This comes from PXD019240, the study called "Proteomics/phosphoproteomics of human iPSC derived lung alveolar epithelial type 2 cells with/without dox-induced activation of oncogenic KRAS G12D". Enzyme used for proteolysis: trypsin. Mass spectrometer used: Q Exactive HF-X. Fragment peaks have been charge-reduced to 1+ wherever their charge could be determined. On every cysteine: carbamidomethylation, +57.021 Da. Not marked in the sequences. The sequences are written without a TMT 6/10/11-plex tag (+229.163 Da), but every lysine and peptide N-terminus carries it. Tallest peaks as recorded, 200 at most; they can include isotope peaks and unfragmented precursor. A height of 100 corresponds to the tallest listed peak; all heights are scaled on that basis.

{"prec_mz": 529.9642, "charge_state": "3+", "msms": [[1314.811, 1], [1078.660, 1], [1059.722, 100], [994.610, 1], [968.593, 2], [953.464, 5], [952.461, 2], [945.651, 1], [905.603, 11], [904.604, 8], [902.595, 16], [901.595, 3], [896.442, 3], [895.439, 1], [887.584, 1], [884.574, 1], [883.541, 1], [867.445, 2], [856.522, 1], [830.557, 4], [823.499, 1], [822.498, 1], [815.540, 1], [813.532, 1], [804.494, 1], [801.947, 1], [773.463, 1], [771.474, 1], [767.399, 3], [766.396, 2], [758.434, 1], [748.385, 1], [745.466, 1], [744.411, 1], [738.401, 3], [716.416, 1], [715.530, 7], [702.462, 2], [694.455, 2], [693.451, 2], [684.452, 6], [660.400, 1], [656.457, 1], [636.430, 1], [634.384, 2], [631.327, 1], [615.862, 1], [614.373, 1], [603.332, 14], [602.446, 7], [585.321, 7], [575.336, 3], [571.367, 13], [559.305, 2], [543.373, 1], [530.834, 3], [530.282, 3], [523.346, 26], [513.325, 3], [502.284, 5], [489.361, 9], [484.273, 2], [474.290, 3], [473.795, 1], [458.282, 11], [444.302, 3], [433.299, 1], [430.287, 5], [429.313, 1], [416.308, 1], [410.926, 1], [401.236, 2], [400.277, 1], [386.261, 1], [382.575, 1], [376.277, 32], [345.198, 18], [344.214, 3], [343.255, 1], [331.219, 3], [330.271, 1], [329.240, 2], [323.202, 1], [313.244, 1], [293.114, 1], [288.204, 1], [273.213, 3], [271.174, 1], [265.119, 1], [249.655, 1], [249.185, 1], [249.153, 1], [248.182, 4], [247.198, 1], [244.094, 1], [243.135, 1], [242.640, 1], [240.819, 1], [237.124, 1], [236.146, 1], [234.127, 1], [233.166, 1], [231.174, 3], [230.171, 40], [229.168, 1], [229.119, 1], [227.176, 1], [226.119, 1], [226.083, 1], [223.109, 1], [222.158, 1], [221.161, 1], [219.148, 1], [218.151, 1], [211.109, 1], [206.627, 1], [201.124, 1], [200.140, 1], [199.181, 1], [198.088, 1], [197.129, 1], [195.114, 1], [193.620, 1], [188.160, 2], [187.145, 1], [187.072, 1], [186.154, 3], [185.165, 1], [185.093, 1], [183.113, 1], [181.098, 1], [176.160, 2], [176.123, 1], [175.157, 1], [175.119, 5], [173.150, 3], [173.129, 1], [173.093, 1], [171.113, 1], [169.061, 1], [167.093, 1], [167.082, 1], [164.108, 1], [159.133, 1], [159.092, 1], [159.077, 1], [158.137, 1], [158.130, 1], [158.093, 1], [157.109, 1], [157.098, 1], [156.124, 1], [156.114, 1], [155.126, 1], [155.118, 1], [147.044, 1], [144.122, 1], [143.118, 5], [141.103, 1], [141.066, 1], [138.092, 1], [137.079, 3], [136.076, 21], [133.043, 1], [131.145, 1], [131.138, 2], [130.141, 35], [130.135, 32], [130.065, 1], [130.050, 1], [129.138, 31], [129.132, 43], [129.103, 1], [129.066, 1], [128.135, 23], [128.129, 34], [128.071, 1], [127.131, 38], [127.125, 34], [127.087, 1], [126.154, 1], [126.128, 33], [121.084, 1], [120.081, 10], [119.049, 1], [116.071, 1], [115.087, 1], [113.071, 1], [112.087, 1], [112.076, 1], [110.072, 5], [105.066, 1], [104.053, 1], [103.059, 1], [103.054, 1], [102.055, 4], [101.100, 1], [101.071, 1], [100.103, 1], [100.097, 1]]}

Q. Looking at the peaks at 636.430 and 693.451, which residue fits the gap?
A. Measured gap 57.021 versus residue mass 57.021: a match to glycine (G).

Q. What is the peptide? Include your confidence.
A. NGTTYEGIFK (0.99)

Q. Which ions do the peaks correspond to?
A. y1 376.277, y2 523.346, y3 636.430, y4 693.451, y5 822.498, b1 344.214, b2 401.236, b3 502.284, b4 603.332, b5 766.396, b6 895.439, b7 952.461, b3-H2O 484.273, b4-H2O 585.321, b5-H2O 748.385, a3 474.290, a4 575.336, a5 738.401, a6 867.445, imm. E 102.055, imm. F 120.081, imm. Y 136.076, cleaved tag 230.171, reporter ion 126.128, reporter ion 127.125, reporter ion 127.131, reporter ion 128.129, reporter ion 128.135, reporter ion 129.132, reporter ion 129.138, reporter ion 130.135, reporter ion 130.141, reporter ion 131.138, reporter ion 131.145, imm. E 13C 103.059, imm. F 13C 121.084, imm. Y 13C 137.079, cleaved tag 13C 231.174